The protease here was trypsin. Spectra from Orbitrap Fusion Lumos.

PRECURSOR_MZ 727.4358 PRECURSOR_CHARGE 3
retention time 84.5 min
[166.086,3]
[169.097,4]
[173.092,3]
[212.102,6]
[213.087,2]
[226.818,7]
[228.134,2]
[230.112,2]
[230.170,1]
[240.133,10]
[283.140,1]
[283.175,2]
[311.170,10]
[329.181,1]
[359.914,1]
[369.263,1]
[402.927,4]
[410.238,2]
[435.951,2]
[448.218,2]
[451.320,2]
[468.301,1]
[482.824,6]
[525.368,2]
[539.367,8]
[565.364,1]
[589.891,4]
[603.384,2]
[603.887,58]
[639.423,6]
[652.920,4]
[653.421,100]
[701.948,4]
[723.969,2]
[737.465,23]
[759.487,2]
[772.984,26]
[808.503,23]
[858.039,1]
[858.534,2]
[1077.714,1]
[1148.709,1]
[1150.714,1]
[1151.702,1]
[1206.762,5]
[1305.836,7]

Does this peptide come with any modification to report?
Yes; a TMTpro tag on the N-terminus and a TMTpro tag on K1.

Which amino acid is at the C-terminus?
Phenylalanine, i.e. F.

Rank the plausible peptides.
(tmtpro)-K(tmtpro)LNIEVPAAAVQTAF
Estimated confidence: 99%

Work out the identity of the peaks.
* 653.421 = b6^2
* 603.887 = b5^2
* 772.984 = b9^2
* 737.465 = b8^2
* 808.503 = b10^2
* 311.170 = internal PAAA
* 240.133 = internal PAA
* 539.367 = b4^2
* 1305.836 = b6
* 482.824 = b3^2
* 212.102 = internal QT-18
* 1206.762 = b5
* 169.097 = internal PA
* 701.948 = b7^2
* 173.092 = internal TA
* 166.086 = y1
* 228.134 = internal LN
* 410.238 = internal PAAAV
* 448.218 = y4-18
* 230.112 = internal QT
* 369.263 = b1^2
* 329.181 = internal VQT
* 858.039 = b11^2

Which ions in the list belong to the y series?
y1.

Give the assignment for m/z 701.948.
What appears at m/z 701.948 is b7^2, namely the first 7 residues (KLNIEVP), charge 2+.